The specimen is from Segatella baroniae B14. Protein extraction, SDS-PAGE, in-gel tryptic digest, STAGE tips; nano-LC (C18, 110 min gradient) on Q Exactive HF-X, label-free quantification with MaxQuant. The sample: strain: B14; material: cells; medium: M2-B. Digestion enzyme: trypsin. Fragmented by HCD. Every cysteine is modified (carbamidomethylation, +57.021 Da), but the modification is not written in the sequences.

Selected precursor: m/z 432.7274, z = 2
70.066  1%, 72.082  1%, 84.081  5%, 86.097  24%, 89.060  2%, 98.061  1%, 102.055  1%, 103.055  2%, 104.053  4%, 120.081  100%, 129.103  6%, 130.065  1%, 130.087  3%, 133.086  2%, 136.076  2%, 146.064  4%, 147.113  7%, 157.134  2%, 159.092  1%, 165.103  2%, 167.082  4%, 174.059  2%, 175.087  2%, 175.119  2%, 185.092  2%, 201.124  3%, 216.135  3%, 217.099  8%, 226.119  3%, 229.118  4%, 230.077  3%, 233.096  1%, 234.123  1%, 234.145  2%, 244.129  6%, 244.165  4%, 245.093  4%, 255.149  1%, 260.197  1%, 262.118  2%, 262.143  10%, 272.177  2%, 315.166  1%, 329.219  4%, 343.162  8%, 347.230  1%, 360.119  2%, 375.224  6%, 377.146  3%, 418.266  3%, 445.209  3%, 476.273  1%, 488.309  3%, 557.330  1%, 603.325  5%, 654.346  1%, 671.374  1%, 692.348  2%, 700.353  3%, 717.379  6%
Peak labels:
y1 147.113
y2 262.143
y3 375.224
y4 488.309
y6 717.379
b2 262.118
b3 377.146
y1-H2O 129.103
y1-NH3 130.087
y2-H2O 244.129
y6-NH3 700.353
b2-NH3 245.093
b3-NH3 360.119
a2 234.123
internal DL-CO 201.124
internal DL 229.118
internal ND 230.077
internal NDL 343.162
K-NH3 immonium 84.081
L/I immonium 86.097
F immonium 120.081
Candidate: FNDLIS[Formyl]K
Match confidence: 0.45
Not ruled out: FNDIIS[Formyl]K (prob. 0.45)
Leucine and isoleucine cannot be told apart here.
Precursor neutral mass: 863.440 Da